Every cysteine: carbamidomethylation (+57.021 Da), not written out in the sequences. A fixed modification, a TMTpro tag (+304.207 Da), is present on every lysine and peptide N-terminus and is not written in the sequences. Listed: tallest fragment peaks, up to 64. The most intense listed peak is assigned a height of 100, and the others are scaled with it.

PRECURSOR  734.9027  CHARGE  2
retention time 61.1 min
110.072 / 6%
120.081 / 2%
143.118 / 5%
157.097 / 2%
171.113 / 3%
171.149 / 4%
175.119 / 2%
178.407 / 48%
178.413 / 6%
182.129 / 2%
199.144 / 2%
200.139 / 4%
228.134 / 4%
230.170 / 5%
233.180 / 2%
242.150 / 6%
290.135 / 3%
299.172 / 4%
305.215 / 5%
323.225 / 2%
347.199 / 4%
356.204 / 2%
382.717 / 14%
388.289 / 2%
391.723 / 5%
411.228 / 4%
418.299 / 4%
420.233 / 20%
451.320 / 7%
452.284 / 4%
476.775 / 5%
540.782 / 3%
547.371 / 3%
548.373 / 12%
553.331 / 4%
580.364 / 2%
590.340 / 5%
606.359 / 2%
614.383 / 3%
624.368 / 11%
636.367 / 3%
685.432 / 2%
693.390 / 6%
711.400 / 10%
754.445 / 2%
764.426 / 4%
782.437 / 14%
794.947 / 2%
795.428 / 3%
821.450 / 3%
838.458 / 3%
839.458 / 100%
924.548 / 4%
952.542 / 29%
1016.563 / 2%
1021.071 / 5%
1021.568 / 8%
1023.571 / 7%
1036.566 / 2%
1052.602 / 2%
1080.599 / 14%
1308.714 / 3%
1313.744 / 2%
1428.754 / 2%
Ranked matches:
1. FTASAGIQVVGD (0.99)
Modifications: only the fixed ones; Calculated mass: 1467.7894 Da; Precursor error: +1.0 ppm; Bond coverage: 9 of 11; From protein: Alpha-enolase (ENO1, P06733); Position in protein: 307-318; Neutral mass: 1467.791 Da; Specificity: one end was not made by the enzyme; Order not fixed by the main ion series: V10-D12
Assigned peaks: 839.458 -> b6, 952.542 -> b7, 1080.599 -> b8, 782.437 -> b5, 624.368 -> b3, 711.400 -> b4, 693.390 -> b4-H2O, 242.150 -> int IQ, 305.215 -> intact tag, 143.118 -> int GI-CO, 764.426 -> b5-H2O, 452.284 -> b1, 228.134 -> int QV, 200.139 -> int QV-CO, 553.331 -> b2, 171.149 -> int VV-CO, 299.172 -> int GIQ, 924.548 -> a7, 290.135 -> y3, 821.450 -> b6-H2O, 171.113 -> int GI, 199.144 -> int VV, 120.081 -> imm. F, 606.359 -> b3-H2O, 157.097 -> int VG, 1052.602 -> a8, 754.445 -> a5

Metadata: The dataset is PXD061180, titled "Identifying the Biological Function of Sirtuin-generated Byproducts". Organism of origin: Homo sapiens. The proteins underwent trypsin digestion. Setup: Orbitrap Fusion Lumos, HCD.